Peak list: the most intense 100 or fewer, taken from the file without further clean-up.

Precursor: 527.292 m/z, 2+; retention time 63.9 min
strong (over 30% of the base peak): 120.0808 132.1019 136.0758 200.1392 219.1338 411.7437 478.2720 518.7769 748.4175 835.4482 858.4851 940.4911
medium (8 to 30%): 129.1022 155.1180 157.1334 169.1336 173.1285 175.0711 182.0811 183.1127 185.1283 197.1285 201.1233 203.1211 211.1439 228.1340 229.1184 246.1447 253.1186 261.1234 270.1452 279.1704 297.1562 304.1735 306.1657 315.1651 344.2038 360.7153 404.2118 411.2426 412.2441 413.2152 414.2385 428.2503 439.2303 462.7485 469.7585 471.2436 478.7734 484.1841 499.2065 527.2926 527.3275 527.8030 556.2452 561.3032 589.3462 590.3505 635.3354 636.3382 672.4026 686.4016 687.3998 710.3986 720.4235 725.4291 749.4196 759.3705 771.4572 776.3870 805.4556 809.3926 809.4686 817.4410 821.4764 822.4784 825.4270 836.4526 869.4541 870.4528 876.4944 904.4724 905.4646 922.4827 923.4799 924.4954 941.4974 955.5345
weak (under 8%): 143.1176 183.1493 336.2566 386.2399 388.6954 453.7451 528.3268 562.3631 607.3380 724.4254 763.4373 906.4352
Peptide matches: {"IAM(ox)RFLSSI": 0.99}
Modifications: oxidation on M3
Cleavages seen: 6 of 8
Protein: S1 RNA-binding domain-containing protein 1 (SRBD1, Q8N5C6)
Protein's organism: Homo sapiens
Neutral mass: 1052.569 Da
Order not fixed by the main ion series: M3-F5
Annotated peaks:
m/z 120.0808: Imm-F
m/z 132.1019: y(1)
m/z 157.1334: a(2)
m/z 185.1283: b(2)
m/z 201.1233: y(2)-18
m/z 219.1338: y(2)
m/z 306.1657: y(3)
m/z 518.7769: prec-17^2+
m/z 527.2926: prec^2+
m/z 607.3380: a(5)
m/z 635.3354: b(5)
m/z 636.3382: b(5) isotope
m/z 720.4235: a(6)
m/z 748.4175: b(6)
m/z 749.4196: b(6) isotope
m/z 805.4556: y(7)-64
m/z 817.4410: b(7)-18
m/z 835.4482: b(7)
m/z 836.4526: b(7) isotope
m/z 869.4541: y(7)
m/z 870.4528: y(7) isotope
m/z 876.4944: y(8)-64
m/z 904.4724: b(8)-18
m/z 922.4827: b(8)
m/z 923.4799: b(8) isotope
m/z 940.4911: y(8)
m/z 941.4974: y(8) isotope
Probable second peptide in the scan: VPWKGIQNI (2+, m/z 527.81): b(2) 197.1285, y(2) 246.1447, y(6) 672.4026, b(7) 809.4686, y(7) 858.4851, y(8) 955.5345

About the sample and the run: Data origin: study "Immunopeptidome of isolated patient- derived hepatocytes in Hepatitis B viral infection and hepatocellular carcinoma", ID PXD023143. Sample: Homo sapiens. Sample details: extract: HLA-I bound peptides (immunoprecipitation). Protease digestion: not performed. Mass spectrometer Orbitrap Fusion Lumos, fragmentation HCD.